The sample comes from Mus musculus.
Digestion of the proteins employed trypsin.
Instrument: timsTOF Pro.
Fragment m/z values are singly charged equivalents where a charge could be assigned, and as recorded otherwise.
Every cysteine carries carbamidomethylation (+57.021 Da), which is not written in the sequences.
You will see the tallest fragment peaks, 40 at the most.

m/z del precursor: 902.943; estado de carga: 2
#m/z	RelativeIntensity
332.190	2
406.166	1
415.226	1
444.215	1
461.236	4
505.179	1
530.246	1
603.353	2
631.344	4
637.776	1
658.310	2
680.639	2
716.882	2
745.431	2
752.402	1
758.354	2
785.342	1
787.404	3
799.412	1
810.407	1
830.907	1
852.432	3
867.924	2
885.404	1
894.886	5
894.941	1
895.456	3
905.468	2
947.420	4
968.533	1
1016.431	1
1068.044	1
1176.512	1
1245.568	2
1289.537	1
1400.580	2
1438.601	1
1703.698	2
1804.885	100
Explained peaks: 332.190 y3, 461.236 y4, 631.344 y6, 787.404 y14++, 505.179 b5, 947.420 b8, 1245.568 b11, 444.215 y4-NH3, 1804.885 precursor
Matches:
- ACSGEK[hydroxyisobutyryl]EVNLAVENAK, 40%